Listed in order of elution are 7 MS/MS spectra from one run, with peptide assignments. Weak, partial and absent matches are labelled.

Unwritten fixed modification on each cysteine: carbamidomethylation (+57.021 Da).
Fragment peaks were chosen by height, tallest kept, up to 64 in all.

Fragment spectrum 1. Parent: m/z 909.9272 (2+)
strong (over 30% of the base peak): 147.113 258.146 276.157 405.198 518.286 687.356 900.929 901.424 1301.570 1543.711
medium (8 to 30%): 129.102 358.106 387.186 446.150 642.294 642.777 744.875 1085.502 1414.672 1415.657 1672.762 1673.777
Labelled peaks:
ion	m/z
y1-H2O	129.10
y1	147.11
y2-H2O	258.15
y2	276.16
y3-H2O	387.19
y3	405.20
b4	446.15
y4	518.29
b11-H2O++	642.29
b11-NH3++	642.78
y11++	687.36
y12++	744.88
parent-H2O++	900.93
parent-NH3++	901.42
b9	1085.50
b11	1301.57
b12	1414.67
b13	1543.71
b14	1672.76
b14 isotope	1673.78
Top candidate: SNEDLRQQNSELEEK, probability 0.99

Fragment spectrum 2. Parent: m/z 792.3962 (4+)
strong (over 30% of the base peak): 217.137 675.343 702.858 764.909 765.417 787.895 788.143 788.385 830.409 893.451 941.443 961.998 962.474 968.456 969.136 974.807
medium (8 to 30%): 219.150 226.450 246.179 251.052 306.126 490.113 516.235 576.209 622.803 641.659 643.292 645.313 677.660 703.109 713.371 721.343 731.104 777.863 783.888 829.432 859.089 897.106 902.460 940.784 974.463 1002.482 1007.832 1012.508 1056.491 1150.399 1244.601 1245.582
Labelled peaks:
ion	m/z
a2	217.14
y2	246.18
b10++	622.80
y16+++	641.66
b5	645.31
y17+++	675.34
b16+++	677.66
b17+++	721.34
y13++	764.91
y13++ isotope	765.42
parent-H2O++++	787.90
parent-NH3++++	788.14
y14++	829.43
b21+++	859.09
y15++	893.45
b23+++	940.78
y16++	962.00
b24+++	974.46
y24+++	974.81
y17++	1012.51
b10	1244.60
Top candidate: MIDERQQELTHQEHRVMLVNSMNTVK, probability 0.90

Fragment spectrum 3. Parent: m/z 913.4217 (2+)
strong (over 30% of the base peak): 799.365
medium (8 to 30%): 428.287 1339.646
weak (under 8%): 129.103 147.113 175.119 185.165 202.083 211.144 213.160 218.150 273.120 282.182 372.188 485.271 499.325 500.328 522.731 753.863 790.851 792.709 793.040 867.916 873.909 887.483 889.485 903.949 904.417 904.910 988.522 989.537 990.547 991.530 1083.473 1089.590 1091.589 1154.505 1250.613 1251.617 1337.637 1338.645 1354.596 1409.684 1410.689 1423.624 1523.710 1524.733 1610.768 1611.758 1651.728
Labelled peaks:
ion	m/z
y1	175.12
b7++	372.19
y13-NH3++	790.85
y13++	799.37
parent-H2O++	904.42
parent-NH3++	904.91
y8	1083.47
y9	1154.51
y11	1354.60
b12	1423.62
b14	1651.73
Top candidate: LDSRAEACFVNCVER, probability 0.90

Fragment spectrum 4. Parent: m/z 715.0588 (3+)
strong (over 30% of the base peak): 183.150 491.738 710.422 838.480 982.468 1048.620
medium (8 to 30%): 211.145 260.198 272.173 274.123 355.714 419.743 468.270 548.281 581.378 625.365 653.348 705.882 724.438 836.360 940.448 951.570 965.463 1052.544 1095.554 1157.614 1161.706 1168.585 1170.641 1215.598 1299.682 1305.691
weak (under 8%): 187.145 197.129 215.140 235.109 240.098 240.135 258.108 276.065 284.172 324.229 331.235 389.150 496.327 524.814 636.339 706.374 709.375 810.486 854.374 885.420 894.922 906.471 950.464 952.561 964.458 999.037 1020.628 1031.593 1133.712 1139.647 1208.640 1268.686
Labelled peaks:
ion	m/z
internal IP-CO	183.15
a2	187.15
b2-H2O	197.13
internal IP	211.15
b2	215.14
internal EQ-H2O	240.10
internal EQ	258.11
internal IIP	324.23
y7++	419.74
y8++	468.27
b10++	491.74
y9++	524.81
b11++	548.28
b13++	653.35
parent-NH3+++	709.38
y7	838.48
b10-H2O	964.46
b10	982.47
b19++	999.04
y9-NH3	1031.59
y9	1048.62
b11	1095.55
y10	1161.71
b12	1208.64
b13	1305.69
Top candidate: LTHAGGEQTSIIPVHQVIDK, probability 0.90
Probable co-eluting peptide: ICDFSNASKPQTIQESTGGIVEVLHK (4+, m/z 715.37): b2 274.12, y2 284.17, b3 389.15, y4 496.33, y6 724.44, y9 951.57, y11 1139.65, y12 1268.69

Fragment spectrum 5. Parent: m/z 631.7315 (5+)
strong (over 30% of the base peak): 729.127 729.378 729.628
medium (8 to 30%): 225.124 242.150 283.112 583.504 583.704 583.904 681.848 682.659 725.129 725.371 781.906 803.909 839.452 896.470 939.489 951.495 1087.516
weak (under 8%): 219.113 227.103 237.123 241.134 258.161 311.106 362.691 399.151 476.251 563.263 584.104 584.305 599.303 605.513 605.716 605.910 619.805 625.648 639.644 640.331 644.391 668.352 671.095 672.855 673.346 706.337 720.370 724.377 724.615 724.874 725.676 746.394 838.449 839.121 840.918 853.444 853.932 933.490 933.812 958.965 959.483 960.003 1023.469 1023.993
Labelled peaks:
ion	m/z
b2-NH3	225.12
y4-NH3++	237.12
b2	242.15
y6++	362.69
internal PEGD	399.15
y26^5	583.50
y26^5 isotope	583.70
y26^5 2nd isotope	583.90
y26^5 3rd isotope	584.10
y12++	681.85
y6	724.38
y14++	781.91
y15++	838.45
y22+++	839.12
y22+++ isotope	839.45
y24+++	896.47
y25+++	939.49
Top candidate: IQPEGDAQRIEELLSLPRNPSSPHQQSK, probability 0.90

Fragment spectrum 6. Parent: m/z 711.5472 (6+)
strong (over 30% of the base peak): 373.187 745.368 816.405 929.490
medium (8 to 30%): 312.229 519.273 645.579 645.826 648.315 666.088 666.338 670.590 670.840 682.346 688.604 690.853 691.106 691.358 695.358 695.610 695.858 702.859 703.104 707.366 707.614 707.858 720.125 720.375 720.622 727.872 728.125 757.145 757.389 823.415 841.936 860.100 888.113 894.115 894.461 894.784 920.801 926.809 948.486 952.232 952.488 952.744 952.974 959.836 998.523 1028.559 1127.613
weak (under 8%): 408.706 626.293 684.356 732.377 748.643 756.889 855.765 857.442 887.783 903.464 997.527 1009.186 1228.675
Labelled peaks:
ion	m/z
b3	312.23
y6++	373.19
y7++	408.71
y4	519.27
y5	648.32
y6	745.37
y7	816.41
y8	929.49
y9	1028.56
y11	1228.68
Top candidate: VLVFPVGGSHWLSMRDVVRELHAQGHQTVVLAPEVNMR, probability 0.60

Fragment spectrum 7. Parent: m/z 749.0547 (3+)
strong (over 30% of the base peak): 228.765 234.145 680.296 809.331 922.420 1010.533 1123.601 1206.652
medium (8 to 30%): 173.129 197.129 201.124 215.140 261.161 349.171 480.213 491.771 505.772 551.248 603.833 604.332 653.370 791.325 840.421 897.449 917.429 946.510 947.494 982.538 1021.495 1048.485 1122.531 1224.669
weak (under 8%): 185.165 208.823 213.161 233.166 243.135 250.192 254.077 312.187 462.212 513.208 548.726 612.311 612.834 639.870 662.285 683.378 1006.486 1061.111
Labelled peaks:
ion	m/z
internal TV-CO	173.13
internal LV-CO	185.17
internal LT-H2O	197.13
internal TV	201.12
internal LV	213.16
internal LT	215.14
a2	233.17
y2	234.15
internal LE	243.14
b2	261.16
y3	349.17
y4	480.21
b9++	505.77
y5	551.25
b11-H2O++	603.83
b11-H2O++ isotope	604.33
b5	612.31
b11++	612.83
b12-H2O++	653.37
y6-H2O	662.29
y6	680.30
y7-H2O	791.33
y7	809.33
b7	840.42
b8	897.45
y8	922.42
a9	982.54
b18++	1006.49
b9	1010.53
y9	1021.50
y10	1122.53
b10	1123.60
b11-H2O	1206.65
b11	1224.67
Top candidate: FLVDHLDGILTVLEEAMDSK, probability 0.99

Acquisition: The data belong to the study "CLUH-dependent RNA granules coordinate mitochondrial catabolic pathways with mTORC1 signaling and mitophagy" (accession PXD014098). The material is from Mus musculus. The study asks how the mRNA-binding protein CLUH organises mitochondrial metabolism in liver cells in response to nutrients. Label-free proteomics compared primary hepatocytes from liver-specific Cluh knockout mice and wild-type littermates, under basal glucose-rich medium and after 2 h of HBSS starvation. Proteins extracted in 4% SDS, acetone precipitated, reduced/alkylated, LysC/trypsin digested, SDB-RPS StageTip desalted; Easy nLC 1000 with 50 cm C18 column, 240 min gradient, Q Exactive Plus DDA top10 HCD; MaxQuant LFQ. Experimental condition: material: primary hepatocytes; genotype: liver-specific Cluh knockout. Proteolytic enzyme: trypsin. Fragment ions were generated by HCD.